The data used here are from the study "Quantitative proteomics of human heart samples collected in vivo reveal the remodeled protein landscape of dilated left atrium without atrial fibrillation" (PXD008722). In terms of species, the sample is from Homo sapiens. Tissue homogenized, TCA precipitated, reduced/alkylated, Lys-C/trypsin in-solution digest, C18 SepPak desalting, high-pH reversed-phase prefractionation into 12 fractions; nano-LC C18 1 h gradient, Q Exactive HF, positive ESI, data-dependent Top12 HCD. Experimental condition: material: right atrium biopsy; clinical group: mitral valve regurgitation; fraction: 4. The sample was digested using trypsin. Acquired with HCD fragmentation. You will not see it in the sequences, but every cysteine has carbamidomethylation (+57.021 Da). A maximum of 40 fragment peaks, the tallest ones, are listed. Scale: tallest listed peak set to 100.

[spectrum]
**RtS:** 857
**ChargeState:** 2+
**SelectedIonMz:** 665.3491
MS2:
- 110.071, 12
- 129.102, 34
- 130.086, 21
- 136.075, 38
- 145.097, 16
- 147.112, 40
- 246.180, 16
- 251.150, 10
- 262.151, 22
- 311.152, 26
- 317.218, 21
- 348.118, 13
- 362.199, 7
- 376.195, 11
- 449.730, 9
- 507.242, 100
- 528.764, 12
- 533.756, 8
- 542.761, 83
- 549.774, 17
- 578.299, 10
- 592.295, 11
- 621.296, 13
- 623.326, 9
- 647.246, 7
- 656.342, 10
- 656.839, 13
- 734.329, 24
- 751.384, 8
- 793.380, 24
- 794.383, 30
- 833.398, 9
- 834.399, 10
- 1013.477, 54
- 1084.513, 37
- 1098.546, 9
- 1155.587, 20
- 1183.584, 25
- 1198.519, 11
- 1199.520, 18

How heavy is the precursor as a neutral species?
1328.684 Da [(m/z − 1.00728) × 2].

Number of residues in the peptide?
A total of 12 residues.

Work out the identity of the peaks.
110.071 is imm. H; 129.102 is y1-H2O; 130.086 is y1-NH3; 147.112 is y1; 246.180 is y2; 317.218 is y3; 376.195 is b7++; 449.730 is b8++; 507.242 is b9++; 533.756 is b10-H2O++; 542.761 is b10++; 592.295 is b11++; 623.326 is b5; 656.342 is precursor-H2O++; 656.839 is precursor-NH3++; 751.384 is b7; 1013.477 is b9; 1084.513 is b10; 1155.587 is a11; 1183.584 is b11

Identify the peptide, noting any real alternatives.
LSREHGAFDAVK
Confidence: confident

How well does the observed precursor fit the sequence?
The expected m/z is 665.3491, making the error 0.0 ppm.

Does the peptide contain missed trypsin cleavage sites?
It contains 1, located after R3.

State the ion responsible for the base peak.
For m/z 507.242, the assignment is b9++: the first 9 residues (LSREHGAFD), charge 2+.

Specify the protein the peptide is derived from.
C-1-tetrahydrofolate synthase, cytoplasmic (MTHFD1, P11586), residues 773 to 784.